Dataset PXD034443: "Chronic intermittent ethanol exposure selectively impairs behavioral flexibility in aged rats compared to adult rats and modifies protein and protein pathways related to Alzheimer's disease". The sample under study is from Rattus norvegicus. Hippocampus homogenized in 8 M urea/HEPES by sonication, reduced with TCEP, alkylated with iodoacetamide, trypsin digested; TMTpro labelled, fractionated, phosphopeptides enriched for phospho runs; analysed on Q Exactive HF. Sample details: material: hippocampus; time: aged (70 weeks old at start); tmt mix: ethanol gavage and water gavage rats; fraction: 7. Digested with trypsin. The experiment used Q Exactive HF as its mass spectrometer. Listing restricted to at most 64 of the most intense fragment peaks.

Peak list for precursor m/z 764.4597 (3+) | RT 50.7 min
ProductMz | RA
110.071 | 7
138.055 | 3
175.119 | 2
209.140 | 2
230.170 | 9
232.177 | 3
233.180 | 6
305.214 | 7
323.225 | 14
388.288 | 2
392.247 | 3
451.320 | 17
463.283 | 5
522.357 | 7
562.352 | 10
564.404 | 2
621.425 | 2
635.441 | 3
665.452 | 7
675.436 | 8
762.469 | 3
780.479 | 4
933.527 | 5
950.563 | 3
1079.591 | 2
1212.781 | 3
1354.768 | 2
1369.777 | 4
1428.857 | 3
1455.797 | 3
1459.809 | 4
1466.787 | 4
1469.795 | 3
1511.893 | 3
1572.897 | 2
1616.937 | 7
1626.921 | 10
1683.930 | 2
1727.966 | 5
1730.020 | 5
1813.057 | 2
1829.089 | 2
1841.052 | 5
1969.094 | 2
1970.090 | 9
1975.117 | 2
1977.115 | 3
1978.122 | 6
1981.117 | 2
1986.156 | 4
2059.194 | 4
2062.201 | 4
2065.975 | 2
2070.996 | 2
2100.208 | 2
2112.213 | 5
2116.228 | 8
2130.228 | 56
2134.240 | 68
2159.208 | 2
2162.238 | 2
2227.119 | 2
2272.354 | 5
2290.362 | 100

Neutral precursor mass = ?
With 1.00728 as the proton mass, (m/z − 1.00728) × 3 = 2290.357 Da.

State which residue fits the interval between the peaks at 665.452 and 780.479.
Taking the difference yields 115.027, in agreement with aspartate (D), residue mass 115.027.

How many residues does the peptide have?
The peptide has 13 residues.

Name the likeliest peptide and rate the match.
(tmtpro)-SAVISTSEK(tmtpro)DTIK(tmtpro) (confidence 99%)

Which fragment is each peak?
cleaved tag: 305.214
b1: 392.247
y1: 451.320
b2: 463.283
b3: 562.352
y2: 564.404
y3: 665.452
b4: 675.436
b5: 762.469
y4: 780.479
b8: 1079.591
y5: 1212.781
y7: 1428.857
b9: 1511.893
y9: 1616.937
b10: 1626.921
b11: 1727.966
y10: 1730.020
a12: 1813.057
y11: 1829.089
b12: 1841.052

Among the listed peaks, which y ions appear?
y1, y2, y3, y4, y5, y7, y9, y10 and y11.

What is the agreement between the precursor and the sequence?
The mass error is +0.3 ppm, as the calculated m/z is 764.4595.